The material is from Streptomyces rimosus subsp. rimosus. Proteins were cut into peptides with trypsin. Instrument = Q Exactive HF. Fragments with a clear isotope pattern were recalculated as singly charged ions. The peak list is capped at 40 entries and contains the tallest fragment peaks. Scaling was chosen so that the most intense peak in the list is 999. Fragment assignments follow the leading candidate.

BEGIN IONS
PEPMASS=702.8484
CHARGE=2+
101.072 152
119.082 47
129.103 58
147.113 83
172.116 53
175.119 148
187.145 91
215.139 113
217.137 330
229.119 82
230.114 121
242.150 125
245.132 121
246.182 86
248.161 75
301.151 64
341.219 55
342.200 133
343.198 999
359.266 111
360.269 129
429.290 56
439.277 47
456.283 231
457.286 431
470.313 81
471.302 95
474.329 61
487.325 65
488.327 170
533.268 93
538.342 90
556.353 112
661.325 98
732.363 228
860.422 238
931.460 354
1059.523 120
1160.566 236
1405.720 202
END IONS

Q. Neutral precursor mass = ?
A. The expression (m/z − 1.00728) × 2 evaluates to 1403.682 Da.

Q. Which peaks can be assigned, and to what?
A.
175.119 y1
533.268 y5
661.325 y6
732.363 y7
860.422 y8
931.460 y9
1059.523 y10
1160.566 y11
245.132 b2
217.137 a2
301.151 TQA internal
343.198 ITQ internal
101.072 imm Q

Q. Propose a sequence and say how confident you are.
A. MITQAQAQATADR
ID confidence: 99%

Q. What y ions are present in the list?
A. y1, y5, y6, y7, y8, y9, y10 and y11.

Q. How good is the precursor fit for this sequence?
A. Calculated m/z 702.8486 implies an error of -0.3 ppm.